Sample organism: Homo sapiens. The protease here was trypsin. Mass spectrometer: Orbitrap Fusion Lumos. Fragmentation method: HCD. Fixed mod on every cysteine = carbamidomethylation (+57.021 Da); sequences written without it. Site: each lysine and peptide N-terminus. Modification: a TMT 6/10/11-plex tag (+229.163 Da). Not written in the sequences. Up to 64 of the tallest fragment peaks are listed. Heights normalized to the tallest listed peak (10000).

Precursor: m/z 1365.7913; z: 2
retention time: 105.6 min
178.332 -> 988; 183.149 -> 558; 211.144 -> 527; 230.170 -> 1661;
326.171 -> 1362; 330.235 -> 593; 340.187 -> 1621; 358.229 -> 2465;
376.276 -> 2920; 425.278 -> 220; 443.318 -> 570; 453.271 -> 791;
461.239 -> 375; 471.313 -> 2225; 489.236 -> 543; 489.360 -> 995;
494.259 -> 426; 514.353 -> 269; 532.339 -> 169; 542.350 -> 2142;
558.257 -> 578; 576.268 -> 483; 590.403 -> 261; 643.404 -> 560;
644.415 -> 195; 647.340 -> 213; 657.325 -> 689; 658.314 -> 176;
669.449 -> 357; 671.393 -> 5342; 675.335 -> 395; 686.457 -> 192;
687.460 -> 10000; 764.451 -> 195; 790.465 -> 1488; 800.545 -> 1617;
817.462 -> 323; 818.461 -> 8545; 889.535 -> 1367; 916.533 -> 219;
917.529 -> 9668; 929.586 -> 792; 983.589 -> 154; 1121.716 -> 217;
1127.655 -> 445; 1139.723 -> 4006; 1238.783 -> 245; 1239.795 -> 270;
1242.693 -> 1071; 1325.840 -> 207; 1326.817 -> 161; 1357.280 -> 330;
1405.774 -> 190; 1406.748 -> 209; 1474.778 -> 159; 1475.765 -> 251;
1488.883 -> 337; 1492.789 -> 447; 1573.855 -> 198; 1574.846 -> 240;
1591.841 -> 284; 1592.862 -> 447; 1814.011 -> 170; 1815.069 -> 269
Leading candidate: QLAEFVPLDYSVPIEIPTIK (prob. 0.99)
Mods: only the fixed ones; Elemental formula: C124[13C]8H210N24[15N]2O35; Error: +0.7 ppm; Matched intensity: 90%; Bond coverage: 15 of 19; Protein's organism: Homo sapiens; Order not fixed by the main ion series: P7-D9, Y10-S11, P13-I14
Fragment annotation:
| m/z | ion |
|---|---|
| 687.460 | y4 |
| 917.529 | b6 |
| 818.461 | b5 |
| 671.393 | b4 |
| 1139.723 | y8 |
| 376.276 | y1 |
| 358.229 | b1 |
| 471.313 | b2 |
| 542.350 | b3 |
| 230.170 | tag ion |
| 340.187 | PIE internal |
| 800.545 | y5 |
| 790.465 | a5 |
| 889.535 | a6 |
| 326.171 | PLD internal |
| 1242.693 | b9 |
| 489.360 | y2 |
| 929.586 | y6 |
| 453.271 | PIEI internal |
| 330.235 | a1 |
| 443.318 | a2 |
| 183.149 | PL-CO internal |
| 489.236 | PLDY internal |
| 211.144 | PL internal |
| 576.268 | PLDYS internal |
| 1492.789 | b11 |
| 675.335 | PLDYSV internal |
| 461.239 | LAEF internal |
| 669.449 | y4-H2O |
| 1488.883 | y11 |
| 1357.280 | prec-NH3++ |
| 1239.795 | y9 M+1 |
| 514.353 | a3 |
| 590.403 | y3 |
| 1475.765 | b11-NH3 |
| 1238.783 | y9 |
| 1574.846 | b12-H2O M+1 |
| 425.278 | IPTI internal |
| 1121.716 | y8-H2O |
| 1573.855 | b12-H2O |
| 1474.778 | b11-H2O |